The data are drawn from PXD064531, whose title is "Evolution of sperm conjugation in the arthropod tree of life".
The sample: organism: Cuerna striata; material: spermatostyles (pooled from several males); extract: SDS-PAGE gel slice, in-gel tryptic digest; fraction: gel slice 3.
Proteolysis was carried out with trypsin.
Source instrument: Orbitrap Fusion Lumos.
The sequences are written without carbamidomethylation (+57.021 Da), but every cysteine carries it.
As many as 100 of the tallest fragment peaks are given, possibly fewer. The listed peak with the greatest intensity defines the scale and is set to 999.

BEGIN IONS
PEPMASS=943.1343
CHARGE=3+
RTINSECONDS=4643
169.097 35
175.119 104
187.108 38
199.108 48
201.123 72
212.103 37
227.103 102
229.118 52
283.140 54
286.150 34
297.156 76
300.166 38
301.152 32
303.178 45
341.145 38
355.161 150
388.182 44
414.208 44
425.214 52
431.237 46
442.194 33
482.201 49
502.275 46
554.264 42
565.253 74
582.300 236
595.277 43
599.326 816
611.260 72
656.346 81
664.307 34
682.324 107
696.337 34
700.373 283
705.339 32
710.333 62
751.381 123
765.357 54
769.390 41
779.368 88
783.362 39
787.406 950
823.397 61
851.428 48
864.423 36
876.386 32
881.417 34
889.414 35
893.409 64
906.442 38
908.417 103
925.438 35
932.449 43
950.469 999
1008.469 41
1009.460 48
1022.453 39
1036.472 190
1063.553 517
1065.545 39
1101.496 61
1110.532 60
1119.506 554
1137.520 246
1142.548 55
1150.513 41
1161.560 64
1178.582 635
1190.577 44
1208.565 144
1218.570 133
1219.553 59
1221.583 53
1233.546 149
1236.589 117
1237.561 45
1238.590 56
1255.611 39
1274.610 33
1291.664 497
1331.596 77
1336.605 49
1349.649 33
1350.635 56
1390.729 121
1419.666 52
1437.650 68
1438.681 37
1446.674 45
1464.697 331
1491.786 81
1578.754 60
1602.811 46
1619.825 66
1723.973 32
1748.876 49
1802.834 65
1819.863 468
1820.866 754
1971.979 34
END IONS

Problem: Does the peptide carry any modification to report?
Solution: No, none.

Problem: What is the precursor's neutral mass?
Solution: A neutral mass of 2826.381 Da follows from (m/z − 1.00728) × 3.

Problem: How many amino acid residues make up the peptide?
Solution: Its length is 25 residues.

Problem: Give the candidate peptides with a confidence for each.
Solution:
- VSNPEQSLSHEQTVLDLYSTPAQQR (very strong)

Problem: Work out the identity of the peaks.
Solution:
* 950.469 = y8
* 787.406 = y7
* 599.326 = y5
* 1178.582 = y10
* 1063.553 = y9
* 1291.664 = y11
* 700.373 = y6
* 582.300 = y5-NH3
* 355.161 = PEQ internal
* 1208.565 = b11
* 1390.729 = y12
* 175.119 = y1
* 227.103 = PE internal
* 1491.786 = y13
* 297.156 = PAQ internal
* 201.123 = SL internal
* 1437.650 = b13
* 1619.825 = y14
* 1161.560 = y10-NH3
* 710.333 = b13-H2O^2
* 1142.548 = y20-NH3^2
* 283.140 = b3-H2O
* 1419.666 = b13-H2O
* 425.214 = SLSH internal
* 229.118 = LD internal
* 1336.605 = b12
* 482.201 = SHEQ internal
* 1748.876 = y15
* 199.108 = TP internal
* 502.275 = y4
* 1602.811 = y14-NH3
* 431.237 = y3
* 303.178 = y2
* 1190.577 = b22-NH3^2
* 414.208 = y3-NH3
* 932.449 = y8-H2O
* 769.390 = y7-H2O
* 1255.611 = y22-NH3^2
* 341.145 = NPE internal
* 187.108 = b2
* 300.166 = y5^2
* 212.103 = NP internal
* 925.438 = b9-NH3
* 169.097 = b2-H2O
* 286.150 = y2-NH3
* 442.194 = PEQS internal
* 301.152 = b3